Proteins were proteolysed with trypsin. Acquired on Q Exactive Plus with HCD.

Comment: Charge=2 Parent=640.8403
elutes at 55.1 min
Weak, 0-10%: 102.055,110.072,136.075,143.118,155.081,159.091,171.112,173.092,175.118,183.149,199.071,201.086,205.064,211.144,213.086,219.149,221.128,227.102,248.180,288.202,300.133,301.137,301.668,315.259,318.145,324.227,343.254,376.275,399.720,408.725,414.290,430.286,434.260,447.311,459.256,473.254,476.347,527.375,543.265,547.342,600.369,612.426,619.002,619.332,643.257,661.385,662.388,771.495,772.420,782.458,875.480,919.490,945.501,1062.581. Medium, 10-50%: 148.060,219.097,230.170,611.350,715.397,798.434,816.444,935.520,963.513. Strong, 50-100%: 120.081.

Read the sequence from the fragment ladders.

Neutral mass 1279.666 Da (precursor m/z 640.8403, 2+).

b ions, from the N-terminus, starting at a proton (1.007):
b1 343.254: +342.247 = L/I with the terminal +229.16
b2 414.290: +71.036 = A
b3 600.369: +186.079 = W
b4 715.397: +115.028 = D
b5 816.444: +101.047 = T
b6 963.513: +147.069 = F
b7 1062.581: +99.068 = V
Subtract the last b ion from the whole peptide (MH+, less water): 200.08 = a gap consistent with A + E

What the steps support is (tmt)-LAWDTFV(200.08 Da); they leave the rest open. L stands for leucine or isoleucine, which have the same mass.

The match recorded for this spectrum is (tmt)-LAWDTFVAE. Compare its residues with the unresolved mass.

AE accounts for the 200.08 gap (calc. 200.080).
Whole peptide: calculated 1279.665 Da, measured 1279.666.

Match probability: 99%
Marked peaks: 148.060 [y1], 219.097 [y2], 343.254 [b1], 414.290 [b2], 600.369 [b3], 715.397 [b4], 816.444 [b5], 963.513 [b6], 1062.581 [b7], 201.086 [y2-H2O], 798.434 [b5-H2O], 945.501 [b6-H2O], 315.259 [a1], 935.520 [a6], 143.118 [int(VA-CO)], 171.112 [int(VA)], 102.055 [E immonium], 120.081 [F immonium], 159.091 [W immonium], 230.170 [intact tag]
Likely co-fragmented peptide: (tmt)-GFLNVDIM(ox)GLPPELR (3+), giving 175.118 [y1], 288.202 [y2], 434.260 [b2], 547.342 [b3], 611.350 [y5], 661.385 [b4], 875.480 [b6]